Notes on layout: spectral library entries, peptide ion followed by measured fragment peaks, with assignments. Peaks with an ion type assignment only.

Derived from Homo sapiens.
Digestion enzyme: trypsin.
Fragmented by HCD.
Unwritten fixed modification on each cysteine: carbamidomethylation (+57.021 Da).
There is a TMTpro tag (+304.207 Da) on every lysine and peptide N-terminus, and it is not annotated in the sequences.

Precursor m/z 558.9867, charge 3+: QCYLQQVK
136.075 / 100.0 "Y immonium"
242.150 / 5.0 "internal LQ"
257.125 / 5.4 "internal QQ"
305.214 / 10.4 "cleaved tag"
405.279 / 2.5 "a1"
433.274 / 35.7 "b1"
451.321 / 71.6 "y1"
550.389 / 37.2 "y2"
565.309 / 12.2 "a2"
576.275 / 2.4 "b2-NH3"
593.303 / 75.1 "b2"
661.422 / 10.3 "y3-NH3"
678.445 / 15.1 "y3"
728.370 / 25.1 "a3"
756.366 / 59.3 "b3"
788.491 / 3.0 "y4-H2O"
789.477 / 11.3 "y4-NH3"
806.506 / 5.1 "y4"
841.458 / 6.8 "a4"
869.451 / 25.2 "b4"
997.511 / 9.2 "b5"
Assignment confidence: 0.99

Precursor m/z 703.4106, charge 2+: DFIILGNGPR
175.119 / 11.4 "y1"
255.145 / 17.3 "y2-NH3"
272.173 / 14.3 "y2"
305.215 / 9.2 "cleaved tag"
329.193 / 15.7 "y3"
420.244 / 27.5 "b1"
567.312 / 36.4 "b2"
596.316 / 10.8 "y6-NH3"
613.341 / 12.4 "y6"
680.397 / 34.4 "b3"
793.478 / 36.4 "b4"
906.562 / 22.7 "b5"
986.576 / 100.0 "y9"
Assignment confidence: 0.99

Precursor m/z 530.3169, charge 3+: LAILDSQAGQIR
158.092 / 5.8 "y1-NH3"
175.071 / 3.9 "internal DS-CO"
175.119 / 31.8 "y1"
185.128 / 4.2 "internal AI"
186.087 / 6.6 "internal GQ"
201.123 / 11.7 "internal LD-CO"
203.066 / 4.6 "internal DS"
216.098 / 6.9 "internal SQ"
229.118 / 10.5 "internal LD"
257.124 / 7.4 "internal QAG"
271.176 / 7.8 "y2-NH3"
288.203 / 7.5 "y2"
305.215 / 9.3 "cleaved tag"
390.305 / 11.5 "a1"
416.260 / 4.5 "y3"
418.300 / 49.4 "b1"
456.256 / 5.7 "y4-NH3"
473.282 / 79.7 "y4"
489.337 / 100.0 "b2"
544.319 / 53.4 "y5"
574.425 / 8.2 "a3"
602.420 / 90.0 "b3"
655.351 / 12.1 "y6-NH3"
672.377 / 13.3 "y6"
715.505 / 12.3 "b4"
742.382 / 4.0 "y7-NH3"
759.408 / 23.9 "y7"
830.531 / 12.7 "b5"
856.425 / 4.6 "y8-H2O"
857.416 / 5.0 "y8-NH3"
874.436 / 25.1 "y8"
987.522 / 5.1 "y9"
Assignment confidence: 0.99

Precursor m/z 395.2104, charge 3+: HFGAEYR
110.071 / 37.5 "H immonium"
112.087 / 2.4 "R-NH3 immonium"
120.080 / 100.0 "F immonium"
136.075 / 9.2 "Y immonium"
158.092 / 7.8 "y1-NH3"
175.119 / 12.8 "y1"
177.102 / 1.9 "internal FG-CO"
201.087 / 1.6 "internal AE"
205.097 / 4.6 "internal FG"
221.641 / 13.9 "b1(2+)"
258.108 / 4.2 "internal GAE"
276.134 / 2.5 "internal FGA"
295.175 / 1.6 "b2(2+)"
305.215 / 12.7 "cleaved tag"
321.155 / 9.1 "y2-NH3"
323.686 / 6.4 "b3(2+)"
338.182 / 23.6 "y2"
359.205 / 1.1 "b4(2+)"
405.176 / 1.1 "internal FGAE"
414.279 / 19.2 "a1"
442.274 / 32.9 "b1"
450.195 / 1.1 "y3-NH3"
467.224 / 4.6 "y3"
538.261 / 9.1 "y4"
578.255 / 2.4 "y5-NH3"
595.281 / 46.4 "y5"
725.324 / 1.5 "y6-NH3"
742.349 / 22.3 "y6"
Assignment confidence: 0.99